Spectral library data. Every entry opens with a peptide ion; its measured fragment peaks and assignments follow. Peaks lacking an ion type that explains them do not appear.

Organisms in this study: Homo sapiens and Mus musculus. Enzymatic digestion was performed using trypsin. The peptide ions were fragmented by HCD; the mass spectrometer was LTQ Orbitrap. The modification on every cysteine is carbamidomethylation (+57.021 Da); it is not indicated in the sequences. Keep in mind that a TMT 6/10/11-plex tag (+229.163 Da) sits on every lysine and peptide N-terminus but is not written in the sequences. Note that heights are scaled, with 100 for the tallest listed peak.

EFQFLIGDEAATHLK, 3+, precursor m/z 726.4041
m/z = 110.071; I = 25.6; id = imm H
m/z = 120.081; I = 29.4; id = imm F
m/z = 173.055; I = 7.6; id = GD internal
m/z = 173.092; I = 4.6; id = AT internal
m/z = 201.086; I = 5.4; id = EA internal
m/z = 223.155; I = 6.4; id = HL-CO internal
m/z = 230.170; I = 46.4; id = tag ion
m/z = 239.113; I = 9.7; id = TH internal
m/z = 245.076; I = 4.7; id = DE internal
m/z = 251.150; I = 5.4; id = HL internal
m/z = 276.134; I = 7.6; id = FQ internal
m/z = 286.139; I = 6.6; id = IGD internal
m/z = 302.098; I = 6.4; id = GDE internal
m/z = 313.712; I = 29.5; id = y3++
m/z = 331.218; I = 8.5; id = a1
m/z = 359.212; I = 19.7; id = b1
m/z = 364.236; I = 8.2; id = y4++
m/z = 376.275; I = 79.3; id = y1
m/z = 478.285; I = 5.9; id = a2
m/z = 489.359; I = 98.4; id = y2
m/z = 506.280; I = 18.5; id = b2
m/z = 606.344; I = 10.2; id = a3
m/z = 626.417; I = 39.5; id = y3
m/z = 634.338; I = 88.1; id = b3
m/z = 753.411; I = 19.3; id = a4
m/z = 781.406; I = 100.0; id = b4
m/z = 798.501; I = 11.9; id = y5
m/z = 866.495; I = 9.8; id = a5
m/z = 869.538; I = 8.3; id = y6
m/z = 894.490; I = 71.7; id = b5
m/z = 980.576; I = 4.2; id = y7-H2O
m/z = 1007.574; I = 24.4; id = b6
m/z = 1064.596; I = 4.4; id = b7
m/z = 1170.629; I = 10.1; id = y9
m/z = 1179.620; I = 15.0; id = b8
m/z = 1283.711; I = 4.7; id = y10
m/z = 1308.663; I = 5.7; id = b9
m/z = 1309.664; I = 6.1; id = b9 isotope
Est. probability: 0.99

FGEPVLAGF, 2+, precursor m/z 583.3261
m/z = 120.081; I = 64.0; id = imm F
m/z = 166.086; I = 38.8; id = y1
m/z = 223.108; I = 25.9; id = y2
m/z = 230.170; I = 50.7; id = tag ion
m/z = 377.239; I = 9.0; id = b1
m/z = 434.260; I = 10.5; id = b2
m/z = 535.308; I = 12.5; id = a3
m/z = 563.303; I = 91.9; id = b3
m/z = 660.356; I = 37.1; id = b4
m/z = 731.429; I = 46.1; id = a5
m/z = 759.424; I = 100.0; id = b5
m/z = 844.513; I = 7.6; id = a6
m/z = 872.507; I = 14.6; id = b6
Est. probability: 0.99